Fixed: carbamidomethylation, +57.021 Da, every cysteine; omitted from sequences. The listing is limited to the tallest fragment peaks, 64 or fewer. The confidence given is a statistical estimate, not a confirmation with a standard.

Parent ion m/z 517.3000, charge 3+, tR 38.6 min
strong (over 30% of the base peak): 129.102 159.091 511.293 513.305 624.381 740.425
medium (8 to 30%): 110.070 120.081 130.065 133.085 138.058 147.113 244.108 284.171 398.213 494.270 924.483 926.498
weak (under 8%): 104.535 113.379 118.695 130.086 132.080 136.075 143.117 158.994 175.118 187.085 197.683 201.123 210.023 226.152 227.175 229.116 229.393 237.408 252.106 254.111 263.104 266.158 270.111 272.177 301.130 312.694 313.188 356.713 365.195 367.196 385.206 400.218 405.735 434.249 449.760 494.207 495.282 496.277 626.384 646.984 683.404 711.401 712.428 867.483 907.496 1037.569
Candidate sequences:
  KPSSILGGWIINHK, probability 99%
Modified residues: none | Formula: C72H116N20O18 | Monoisotopic mass: 1548.8776 Da | Precursor error: +0.3 ppm | Bonds covered: 13 of 13 | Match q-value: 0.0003 | Protein: Spore coat protein E (cotE, P14016) | Protein positions: 31-44 | Species: Bacillus subtilis | Observed mass: 1548.878 Da | Stretches of unproven order: none
Labelled peaks:
- 110.07: H immonium
- 129.10: y1-H2O
- 130.09: y1-NH3
- 147.11: y1
- 159.09: W immonium
- 201.12: int(SI)
- 226.15: b2
- 227.18: int(IL)
- 244.11: int(GW)
- 252.11: int(NH)
- 266.16: y2-H2O
- 284.17: y2
- 301.13: int(GGW)
- 312.69: y5^2
- 313.19: b3
- 365.20: int(INH)
- 385.21: int(PSSI)
- 398.21: y3
- 400.22: b4
- 405.74: y6^2
- 434.25: y7^2
- 494.27: y4-NH3
- 496.28: b5-NH3
- 511.29: y4
- 513.31: b5
- 624.38: y5
- 626.38: b6
- 683.40: b7
- 711.40: y13^2
- 740.43: b8
- 867.48: y7
- 907.50: y8-NH3
- 926.50: b9
- 1037.57: y9

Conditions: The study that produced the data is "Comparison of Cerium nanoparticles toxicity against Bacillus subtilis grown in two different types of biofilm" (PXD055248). The sample originates from Bacillus subtilis. The sample: strain: NCIB3610. Digestion: trypsin. MS instrument: Q Exactive.